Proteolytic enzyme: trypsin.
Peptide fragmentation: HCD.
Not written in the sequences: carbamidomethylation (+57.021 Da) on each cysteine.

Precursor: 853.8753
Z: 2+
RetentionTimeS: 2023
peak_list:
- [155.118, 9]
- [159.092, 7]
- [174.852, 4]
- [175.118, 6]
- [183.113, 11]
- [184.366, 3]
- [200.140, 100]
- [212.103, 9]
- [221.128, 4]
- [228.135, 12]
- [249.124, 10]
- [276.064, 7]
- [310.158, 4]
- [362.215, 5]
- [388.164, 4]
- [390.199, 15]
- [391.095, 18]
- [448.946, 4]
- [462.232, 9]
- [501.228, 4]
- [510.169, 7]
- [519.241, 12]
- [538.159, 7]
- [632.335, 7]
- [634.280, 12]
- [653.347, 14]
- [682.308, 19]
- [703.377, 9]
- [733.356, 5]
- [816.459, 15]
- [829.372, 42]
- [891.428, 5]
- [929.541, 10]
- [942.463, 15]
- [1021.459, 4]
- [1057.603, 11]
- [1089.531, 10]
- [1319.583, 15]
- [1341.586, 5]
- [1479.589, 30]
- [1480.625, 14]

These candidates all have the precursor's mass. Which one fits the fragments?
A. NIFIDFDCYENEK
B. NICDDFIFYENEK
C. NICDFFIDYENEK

B
Matched b and y fragment ions: 5 for A, 10 for B and 7 for C.

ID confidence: 0.99
Interpreted peaks: 390.199 [y3]; 519.241 [y4]; 682.308 [y5]; 829.372 [y6]; 942.463 [y7]; 1089.531 [y8]; 1319.583 [y10]; 1479.589 [y11]; 228.135 [b2]; 388.164 [b3]; 501.228 [y4-H2O]; 200.140 [a2]; 276.064 [internal CD]; 391.095 [internal CDD]; 538.159 [internal CDDF]